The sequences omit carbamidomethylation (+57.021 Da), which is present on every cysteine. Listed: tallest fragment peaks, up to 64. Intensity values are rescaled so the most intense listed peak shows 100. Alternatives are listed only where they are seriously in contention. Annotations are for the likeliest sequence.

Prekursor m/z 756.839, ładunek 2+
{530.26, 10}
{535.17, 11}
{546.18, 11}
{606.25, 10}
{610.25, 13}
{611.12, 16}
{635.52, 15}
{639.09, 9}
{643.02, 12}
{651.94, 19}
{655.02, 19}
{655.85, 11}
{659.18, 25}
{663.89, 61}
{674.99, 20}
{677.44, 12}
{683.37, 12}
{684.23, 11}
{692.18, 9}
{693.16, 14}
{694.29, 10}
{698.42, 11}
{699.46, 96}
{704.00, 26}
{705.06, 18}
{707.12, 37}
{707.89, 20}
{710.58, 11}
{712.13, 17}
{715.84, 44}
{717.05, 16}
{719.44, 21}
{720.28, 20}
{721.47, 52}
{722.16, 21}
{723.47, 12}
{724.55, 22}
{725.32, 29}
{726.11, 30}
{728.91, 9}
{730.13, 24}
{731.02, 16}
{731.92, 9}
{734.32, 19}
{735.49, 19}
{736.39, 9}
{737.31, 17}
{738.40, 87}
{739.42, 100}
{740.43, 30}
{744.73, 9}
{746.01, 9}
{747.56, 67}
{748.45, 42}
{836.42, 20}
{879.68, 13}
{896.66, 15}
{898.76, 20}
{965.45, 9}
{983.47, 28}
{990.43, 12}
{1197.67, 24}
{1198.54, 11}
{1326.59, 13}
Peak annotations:
- 530.26: b5
- 535.17: y5
- 606.25: y6
- 659.18: b6-H2O
- 663.89: y12^2+
- 677.44: b6
- 747.56: precursor-H2O^2+
- 836.42: y8
- 965.45: y9-H2O
- 983.47: y9
- 1197.67: y11
- 1198.54: y11 iso1
- 1326.59: y12
Match: SVEDVM[Oxidation]TEAEATSK
Assignment confidence: 0.99
Competing matches: -
PTMs: oxidation on M6 | Formula: C60H101N15O28S | Intensity explained: 21% | Neutral mass: 1511.663 Da

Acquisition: Cleavage enzyme: trypsin. Fragmentation = CID. The fragment scans are low resolution (about ±0.5 m/z).